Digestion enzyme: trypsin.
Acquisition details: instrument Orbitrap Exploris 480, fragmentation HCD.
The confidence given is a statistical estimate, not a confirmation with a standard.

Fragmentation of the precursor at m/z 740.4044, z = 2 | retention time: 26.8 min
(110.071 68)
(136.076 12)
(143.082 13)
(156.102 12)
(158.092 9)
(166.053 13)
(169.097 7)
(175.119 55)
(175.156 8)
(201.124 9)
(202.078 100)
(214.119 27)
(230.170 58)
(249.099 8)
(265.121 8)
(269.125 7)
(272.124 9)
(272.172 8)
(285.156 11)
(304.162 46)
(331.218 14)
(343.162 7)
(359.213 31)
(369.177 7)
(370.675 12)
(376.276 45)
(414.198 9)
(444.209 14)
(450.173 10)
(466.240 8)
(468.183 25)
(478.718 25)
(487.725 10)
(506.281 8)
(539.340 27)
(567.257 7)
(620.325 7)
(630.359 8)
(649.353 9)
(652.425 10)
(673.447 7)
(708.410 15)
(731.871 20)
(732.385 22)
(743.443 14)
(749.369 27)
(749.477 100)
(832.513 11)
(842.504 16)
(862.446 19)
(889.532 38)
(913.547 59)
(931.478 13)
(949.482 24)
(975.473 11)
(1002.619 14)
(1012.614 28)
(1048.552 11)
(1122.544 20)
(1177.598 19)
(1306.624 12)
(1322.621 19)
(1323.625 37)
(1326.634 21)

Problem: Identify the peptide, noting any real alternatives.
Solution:
1) AAAAELGM[Oxidation]PLYK[TMT6plex], probability 99%

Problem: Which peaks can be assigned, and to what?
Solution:
  136.076 immonium Y
  143.082 b2
  214.119 b3
  230.170 cleaved tag
  285.156 b4
  376.276 y1
  414.198 b5
  539.340 y2
  652.425 y3
  708.410 p-CH4SO^2
  749.477 y4
  832.513 y5-CH4SO
  889.532 y6-CH4SO
  1002.619 y7-CH4SO

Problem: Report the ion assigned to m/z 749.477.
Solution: m/z: 749.477 | Ion: y4 | Description: the last 4 residues (PLYK), charge 1+

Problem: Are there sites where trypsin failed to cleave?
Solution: It has none.

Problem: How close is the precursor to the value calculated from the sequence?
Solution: The calculated m/z comes out at 740.4076, for an error of -4.3 ppm.

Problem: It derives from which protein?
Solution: Enolase (eno, A0AAD0YXQ1, Chryseobacterium indologenes), residues 120 to 131.